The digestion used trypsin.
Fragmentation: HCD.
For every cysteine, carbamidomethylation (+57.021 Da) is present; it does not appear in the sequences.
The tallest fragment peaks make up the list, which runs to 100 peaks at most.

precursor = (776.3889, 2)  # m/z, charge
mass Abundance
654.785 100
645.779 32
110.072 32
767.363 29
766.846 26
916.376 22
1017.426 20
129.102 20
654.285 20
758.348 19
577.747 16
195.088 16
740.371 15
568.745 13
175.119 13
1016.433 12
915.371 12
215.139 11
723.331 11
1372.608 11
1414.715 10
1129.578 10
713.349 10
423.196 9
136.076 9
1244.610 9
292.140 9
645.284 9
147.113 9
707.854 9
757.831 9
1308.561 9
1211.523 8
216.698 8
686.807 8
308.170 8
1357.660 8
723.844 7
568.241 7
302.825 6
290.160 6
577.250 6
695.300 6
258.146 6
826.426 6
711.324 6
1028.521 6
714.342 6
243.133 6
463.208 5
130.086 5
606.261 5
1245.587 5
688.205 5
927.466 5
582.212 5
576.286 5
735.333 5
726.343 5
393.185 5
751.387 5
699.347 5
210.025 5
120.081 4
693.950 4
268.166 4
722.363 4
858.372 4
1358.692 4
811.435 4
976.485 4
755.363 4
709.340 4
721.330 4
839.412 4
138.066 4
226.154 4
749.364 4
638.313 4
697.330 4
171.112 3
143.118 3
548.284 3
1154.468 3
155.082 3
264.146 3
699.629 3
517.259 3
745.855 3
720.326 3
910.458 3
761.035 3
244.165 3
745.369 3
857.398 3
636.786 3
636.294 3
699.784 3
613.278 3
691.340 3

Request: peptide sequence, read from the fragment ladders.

The precursor m/z of 776.3889 at charge 2+ translates to a neutral mass of 1550.763 Da.

Starting from water plus a proton (19.018), the y series reads from the C-terminus:
y1 175.119: +156.101 = R
y3 463.208: +288.089 = a gap consistent with C(+57.02) + Q
y4 576.286: +113.078 = L/I
y5 713.349: +137.063 = H
y6 826.426: +113.077 = L/I
y7 927.466: +101.040 = T
y8 1028.521: +101.055 = T
y9 1129.578: +101.057 = T
y10 1244.610: +115.032 = D
y12 1414.715: +170.105 = a gap consistent with A + V, or G + L/I
MH+ exceeds the last y ion by 137.06, corresponding to H

b ladder from the N-terminus, baseline proton = 1.007:
b2 195.088: +194.081 = a gap consistent with G + H
b3 308.170: +113.082 = L/I
b4 423.196: +115.026 = D
b 726.343: +303.147 = a gap consistent with M(+15.99) + R
b 839.412: +113.069 = L/I
b 976.485: +137.073 = H

The complement of y 1414.715 lies 57.03 from b 195.088: G

These steps get as far as HGLDTTTLHL{288.089}R, leaving the gaps open. Read L as L or I.

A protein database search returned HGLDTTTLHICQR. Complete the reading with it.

- C[Carbamidomethyl]Q: calculated 288.089, observed 288.089
Calculated mass 1550.762 Da; observed 1550.763 Da.

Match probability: 0.99
Ion assignments:
imm H: 110.072
y1: 175.119
b2: 195.088
b3-H2O: 290.160
b3: 308.170
b4: 423.196
y3: 463.208
y4: 576.286
y12-NH3++: 699.347
y12++: 707.854
y5: 713.349
b7: 726.343
y6: 826.426
b8: 839.412
y7-NH3: 910.458
y7: 927.466
b9: 976.485
y8: 1028.521
y9: 1129.578
y10: 1244.610
y12: 1414.715